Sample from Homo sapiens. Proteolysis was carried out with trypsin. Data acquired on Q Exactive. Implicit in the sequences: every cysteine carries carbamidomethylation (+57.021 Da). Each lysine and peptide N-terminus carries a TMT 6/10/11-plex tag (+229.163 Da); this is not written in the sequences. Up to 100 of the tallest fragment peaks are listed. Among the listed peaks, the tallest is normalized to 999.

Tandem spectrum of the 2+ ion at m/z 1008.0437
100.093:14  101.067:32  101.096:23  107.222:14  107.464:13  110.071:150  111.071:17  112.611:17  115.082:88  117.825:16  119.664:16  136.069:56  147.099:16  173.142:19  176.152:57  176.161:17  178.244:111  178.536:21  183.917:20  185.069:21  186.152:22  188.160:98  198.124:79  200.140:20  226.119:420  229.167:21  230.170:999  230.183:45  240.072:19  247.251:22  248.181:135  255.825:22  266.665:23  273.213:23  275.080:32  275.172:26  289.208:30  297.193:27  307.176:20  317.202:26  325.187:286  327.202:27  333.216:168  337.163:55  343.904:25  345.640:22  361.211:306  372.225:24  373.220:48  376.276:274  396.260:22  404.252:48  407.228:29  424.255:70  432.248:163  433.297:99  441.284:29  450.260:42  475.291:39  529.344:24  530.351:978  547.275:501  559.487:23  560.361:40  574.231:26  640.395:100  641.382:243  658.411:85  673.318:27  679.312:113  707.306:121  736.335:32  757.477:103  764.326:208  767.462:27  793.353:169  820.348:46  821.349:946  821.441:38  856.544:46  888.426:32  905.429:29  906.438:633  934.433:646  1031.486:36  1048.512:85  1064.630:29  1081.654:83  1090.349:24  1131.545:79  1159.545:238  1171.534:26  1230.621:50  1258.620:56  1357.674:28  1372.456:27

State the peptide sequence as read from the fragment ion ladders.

Neutral mass 2014.073 Da (precursor m/z 1008.0437, 2+).

The y series goes from the C-terminus, and its starting value is water plus a proton (19.018):
y1 376.276: +357.258 = K(+229.16)
y2 433.297: +57.021 = G
y3 530.351: +97.054 = P
y4 658.411: +128.060 = Q
y5 757.477: +99.066 = V
y6 856.544: +99.067 = V
y8 1081.654: +225.110 = a gap that fits P + Q (order open)
Gap from the last y ion to MH+: 933.43 = an open gap

Starting from a proton (1.007), the b series reads from the N-terminus:
b1 361.211: +360.204 = M with the terminal +229.16
b2 432.248: +71.037 = A
b3 547.275: +115.027 = D
b4 707.306: +160.031 = C(+57.02)
b5 764.326: +57.020 = G
b6 821.349: +57.023 = G
b7 934.433: +113.084 = L/I
b8 1031.486: +97.053 = P
b9 1159.545: +128.059 = Q
b10 1258.620: +99.075 = V
b11 1357.674: +99.054 = V

Peptide matched to the spectrum: MADCGGLPQVVQPGK, computed mass 2014.075 Da. These steps cannot tell L from I.

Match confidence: confident, 99%
Peak identities: {"int. PQ-28": 198.12, "int. PQ": 226.12, "cleaved tag": 230.17, "int. CGG": 275.08, "int. PQV": 325.19, "int. QVV": 327.20, "a1": 333.22, "b1": 361.21, "y1": 376.28, "a2": 404.25, "int. PQVV": 424.26, "b2": 432.25, "y2": 433.30, "y3": 530.35, "b3": 547.28, "y4-18": 640.40, "y4-17": 641.38, "y4": 658.41, "a4": 679.31, "b4": 707.31, "a5": 736.34, "y5": 757.48, "b5": 764.33, "a6": 793.35, "b6": 821.35, "y6": 856.54, "a7": 906.44, "b7": 934.43, "b8": 1031.49, "y8-17": 1064.63, "y8": 1081.65, "a9": 1131.55, "b9": 1159.55, "a10": 1230.62, "b10": 1258.62, "b11": 1357.67}